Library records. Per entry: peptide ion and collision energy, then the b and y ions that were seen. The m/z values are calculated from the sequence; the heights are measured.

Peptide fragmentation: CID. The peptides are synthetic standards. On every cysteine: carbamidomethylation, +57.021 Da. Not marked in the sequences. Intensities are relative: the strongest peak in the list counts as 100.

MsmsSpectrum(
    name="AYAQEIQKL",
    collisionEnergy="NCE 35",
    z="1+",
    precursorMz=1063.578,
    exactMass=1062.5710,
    mz=[992.541, 932.484, 829.478, 804.389, 758.441, 676.330, 630.382, 563.246, 501.340, 434.203, 388.255, 306.145],
    h=[3, 26, 37, 70, 12, 100, 23, 57, 20, 12, 8, 2],
    label=["y8", "b8", "y7", "b7", "y6", "b6", "y5", "b5", "y4", "b4", "y3", "b3"]
)

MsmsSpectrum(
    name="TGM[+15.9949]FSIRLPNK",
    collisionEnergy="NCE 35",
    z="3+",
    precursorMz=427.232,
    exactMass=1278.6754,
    mz=[922.482, 589.821, 567.292, 561.310, 540.212, 510.271, 487.793, 471.293, 453.180, 414.259, 405.202, 370.742, 358.208, 314.200, 306.112, 261.156, 159.076, 147.113, 131.081],
    h=[1, 84, 4, 100, 1, 2, 42, 1, 2, 14, 5, 4, 3, 2, 4, 3, 10, 1, 2],
    label=["b8", "y10 2+", "b10 2+", "y9 2+", "b5", "b9 2+", "y8 2+", "y4", "b4", "y7 2+", "b7 2+", "y6 2+", "y3", "y5 2+", "b3", "y2", "b2", "y1", "y2 2+"]
)

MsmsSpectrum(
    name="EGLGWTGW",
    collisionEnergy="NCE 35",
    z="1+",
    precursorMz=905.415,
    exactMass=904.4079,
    mz=[776.373, 719.351, 701.325, 644.304, 606.267, 549.246, 543.256, 363.166, 357.177, 262.119],
    h=[12, 68, 88, 84, 40, 44, 100, 32, 16, 4],
    label=["y7", "y6", "b7", "b6", "y5", "y4", "b5", "y3", "b4", "y2"]
)

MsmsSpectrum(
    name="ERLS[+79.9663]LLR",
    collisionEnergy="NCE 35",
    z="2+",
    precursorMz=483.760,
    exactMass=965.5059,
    mz=[837.471, 792.402, 681.370, 679.317, 568.285, 566.233, 419.239, 401.287, 399.235, 396.704, 341.188, 340.162, 288.203, 286.151, 284.646, 283.620, 175.119],
    h=[12, 31, 16, 7, 26, 11, 100, 84, 35, 8, 2, 2, 29, 21, 3, 3, 49],
    label=["y6", "b6", "y5", "b5", "y4", "b4", "y6 2+", "y3", "b3", "b6 2+", "y5 2+", "b5 2+", "y2", "b2", "y4 2+", "b4 2+", "y1"]
)

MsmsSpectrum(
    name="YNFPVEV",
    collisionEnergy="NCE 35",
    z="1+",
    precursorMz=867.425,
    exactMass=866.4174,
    mz=[750.346, 704.361, 621.303, 590.318, 522.235, 443.250, 425.182, 346.197, 278.114],
    h=[66, 2, 25, 76, 3, 100, 9, 1, 3],
    label=["b6", "y6", "b5", "y5", "b4", "y4", "b3", "y3", "b2"]
)

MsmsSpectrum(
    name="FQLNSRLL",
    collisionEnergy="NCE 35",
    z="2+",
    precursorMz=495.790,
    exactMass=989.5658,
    mz=[859.478, 843.505, 746.394, 715.446, 602.362, 590.293, 488.319, 430.243, 422.256, 401.287, 389.218, 373.701, 276.134, 245.186],
    h=[3, 2, 7, 100, 32, 1, 5, 13, 15, 4, 10, 4, 45, 3],
    label=["b7", "y7", "b6", "y6", "y5", "b5", "y4", "b7 2+", "y7 2+", "y3", "b3", "b6 2+", "b2", "y2"]
)